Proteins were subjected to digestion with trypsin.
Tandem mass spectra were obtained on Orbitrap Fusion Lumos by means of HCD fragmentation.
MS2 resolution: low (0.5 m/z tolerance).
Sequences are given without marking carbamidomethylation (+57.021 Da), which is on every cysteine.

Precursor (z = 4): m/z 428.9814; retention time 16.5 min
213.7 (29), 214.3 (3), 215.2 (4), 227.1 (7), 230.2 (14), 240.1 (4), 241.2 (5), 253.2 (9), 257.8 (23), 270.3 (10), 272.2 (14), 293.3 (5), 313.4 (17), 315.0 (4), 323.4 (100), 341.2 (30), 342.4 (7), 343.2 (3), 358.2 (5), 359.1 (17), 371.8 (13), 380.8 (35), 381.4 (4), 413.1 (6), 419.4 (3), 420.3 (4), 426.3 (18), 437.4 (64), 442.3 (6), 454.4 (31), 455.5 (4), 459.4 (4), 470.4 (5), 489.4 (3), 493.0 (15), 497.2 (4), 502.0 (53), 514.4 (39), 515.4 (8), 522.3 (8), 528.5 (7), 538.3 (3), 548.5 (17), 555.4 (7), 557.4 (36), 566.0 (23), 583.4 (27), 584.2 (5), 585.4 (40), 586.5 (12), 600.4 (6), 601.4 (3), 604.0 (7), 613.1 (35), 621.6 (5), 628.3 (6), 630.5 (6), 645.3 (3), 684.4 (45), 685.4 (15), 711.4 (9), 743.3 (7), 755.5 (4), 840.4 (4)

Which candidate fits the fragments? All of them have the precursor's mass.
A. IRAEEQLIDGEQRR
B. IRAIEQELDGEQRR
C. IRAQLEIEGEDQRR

B: IRAIEQELDGEQRR. b and y ions matched: 14 for A, 17 for B and 10 for C.

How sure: 99%
Fragment matches:
323.4: y5++
437.4: y7++
502.0: y8++
380.8: y6++
454.4: b4
341.2: b3
583.4: b5
566.0: y9++
426.3: a4
230.2: y3++
270.3: b2
711.4: b6
253.2: b2-NH3
442.3: y3-NH3
630.5: y10++
584.2: b5 M+1
455.5: b4 M+1
840.4: b7
645.3: y5